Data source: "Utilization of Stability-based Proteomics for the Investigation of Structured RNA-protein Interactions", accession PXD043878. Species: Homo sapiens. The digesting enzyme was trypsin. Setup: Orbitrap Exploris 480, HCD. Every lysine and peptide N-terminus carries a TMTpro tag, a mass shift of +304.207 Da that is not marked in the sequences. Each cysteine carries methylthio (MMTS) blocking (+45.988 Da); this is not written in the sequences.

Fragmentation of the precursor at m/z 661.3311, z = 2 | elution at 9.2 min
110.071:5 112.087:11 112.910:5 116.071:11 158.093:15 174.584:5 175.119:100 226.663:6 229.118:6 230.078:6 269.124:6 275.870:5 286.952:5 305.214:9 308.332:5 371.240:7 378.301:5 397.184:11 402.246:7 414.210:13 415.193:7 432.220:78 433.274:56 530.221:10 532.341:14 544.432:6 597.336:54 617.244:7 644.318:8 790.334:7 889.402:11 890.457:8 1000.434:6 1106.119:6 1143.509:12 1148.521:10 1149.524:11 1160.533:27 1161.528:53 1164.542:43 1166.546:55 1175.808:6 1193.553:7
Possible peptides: {"QVENDQER": 0.95}
Bond coverage: 4 of 7; From protein: Protein transport protein Sec24C (SEC24C, P53992); Position in protein: 727-734; Neutral mass: 1320.648 Da
Fragment matches: y1 = 175.119, y3 = 432.220, b1 = 433.274, y1-17 = 158.093, b2 = 532.341, y3-18 = 414.210, y7 = 889.402, immonium R-17 = 112.087, y4-17 = 530.221, intact tag = 305.214, b5 = 890.457, y3-17 = 415.193, y6 = 790.334, int VE = 229.118, int ND = 230.078